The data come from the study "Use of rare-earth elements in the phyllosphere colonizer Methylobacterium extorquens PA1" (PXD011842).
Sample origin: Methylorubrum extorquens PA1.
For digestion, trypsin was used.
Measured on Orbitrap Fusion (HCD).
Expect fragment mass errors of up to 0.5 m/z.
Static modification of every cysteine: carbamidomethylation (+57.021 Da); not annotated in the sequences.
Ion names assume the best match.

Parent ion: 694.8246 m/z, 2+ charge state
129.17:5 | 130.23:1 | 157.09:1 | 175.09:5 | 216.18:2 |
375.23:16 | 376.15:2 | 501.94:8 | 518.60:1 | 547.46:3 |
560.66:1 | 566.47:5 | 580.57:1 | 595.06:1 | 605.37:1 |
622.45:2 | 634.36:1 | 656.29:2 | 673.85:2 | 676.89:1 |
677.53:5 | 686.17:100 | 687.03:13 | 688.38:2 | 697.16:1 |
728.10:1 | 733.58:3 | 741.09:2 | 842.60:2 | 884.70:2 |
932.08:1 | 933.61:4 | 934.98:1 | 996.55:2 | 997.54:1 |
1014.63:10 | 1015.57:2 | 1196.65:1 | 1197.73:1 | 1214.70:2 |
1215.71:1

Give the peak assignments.
y1 (175.09) | y3 (375.23) | y5 (547.46) | y7 (733.58) | y9^2 (501.94) | y10^2 (566.47) | b5 (656.29) | b7 (842.60) | b9 (1014.63) | prec-H2O^2 (686.17) | y3 13C (376.15) | b9 13C (1015.57)

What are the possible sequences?
QEELRGEGDAER (confident, 99%)

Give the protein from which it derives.
Protein HflC (BK022_00530, A0A1S1P5Q4), residues 231 to 242 (shared; other genes: 2).

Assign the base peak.
It is prec-H2O^2 at m/z 686.17: the whole peptide after loss of water.

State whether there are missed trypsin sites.
1, C-terminal to R5.

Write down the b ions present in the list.
b5, b7 and b9.